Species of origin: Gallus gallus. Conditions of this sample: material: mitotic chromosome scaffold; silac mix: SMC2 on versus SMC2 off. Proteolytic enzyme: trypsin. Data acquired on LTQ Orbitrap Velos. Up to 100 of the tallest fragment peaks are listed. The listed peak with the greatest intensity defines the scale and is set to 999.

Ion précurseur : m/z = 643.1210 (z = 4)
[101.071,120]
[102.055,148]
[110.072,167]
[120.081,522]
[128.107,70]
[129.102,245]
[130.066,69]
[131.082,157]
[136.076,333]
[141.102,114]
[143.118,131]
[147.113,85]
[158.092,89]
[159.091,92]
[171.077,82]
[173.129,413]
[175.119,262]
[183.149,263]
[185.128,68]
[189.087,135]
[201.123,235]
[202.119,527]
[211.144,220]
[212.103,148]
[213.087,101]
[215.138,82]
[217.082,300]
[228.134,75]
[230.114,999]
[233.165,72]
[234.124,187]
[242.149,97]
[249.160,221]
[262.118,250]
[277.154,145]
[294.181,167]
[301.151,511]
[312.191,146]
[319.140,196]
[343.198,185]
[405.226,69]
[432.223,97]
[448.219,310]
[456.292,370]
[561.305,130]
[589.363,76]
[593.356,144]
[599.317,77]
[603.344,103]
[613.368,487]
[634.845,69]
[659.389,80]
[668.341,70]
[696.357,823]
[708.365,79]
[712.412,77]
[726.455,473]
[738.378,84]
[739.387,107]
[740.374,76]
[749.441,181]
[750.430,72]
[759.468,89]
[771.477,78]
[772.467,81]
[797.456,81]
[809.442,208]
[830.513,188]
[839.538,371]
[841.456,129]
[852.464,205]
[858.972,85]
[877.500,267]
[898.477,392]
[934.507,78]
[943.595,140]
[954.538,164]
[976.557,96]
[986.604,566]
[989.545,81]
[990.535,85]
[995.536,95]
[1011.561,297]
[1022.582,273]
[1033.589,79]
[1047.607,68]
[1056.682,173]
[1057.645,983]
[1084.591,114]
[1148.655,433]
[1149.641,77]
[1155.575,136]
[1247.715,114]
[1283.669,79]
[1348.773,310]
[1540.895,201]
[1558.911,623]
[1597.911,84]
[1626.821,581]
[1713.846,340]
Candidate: [Carbamidomethyl]-KLWNLEGLPLTVTAVQGVHPALR (long shot, 25%) or K[Carbamidomethyl]LWNLEGLPLTVTAVQGVHPALR (long shot, 5%)
The site of the modification is ambiguous.
Observed mass: 2568.455 Da
Fragment annotation, assuming the first: 101.071 = imm Q | 102.055 = imm E | 110.072 = imm H | 141.102 = b2-H2O++ | 158.092 = y1-NH3+ | 159.091 = imm W | 175.119 = y1+ | 294.181 = internal PLT-H2O | 312.191 = internal PLT | 405.226 = internal VHPA | 456.292 = y4+ | 593.356 = y5+ | 712.412 = b5+ | 749.441 = y7+ | 797.456 = b14++ | 841.456 = b6+ | 877.500 = y8+ | 898.477 = b7+ | 976.557 = y9+ | 1011.561 = b8+ | 1047.607 = y10+ | 1148.655 = y11+ | 1247.715 = y12+ | 1348.773 = y13+ | 1540.895 = y15-H2O+ | 1558.911 = y15+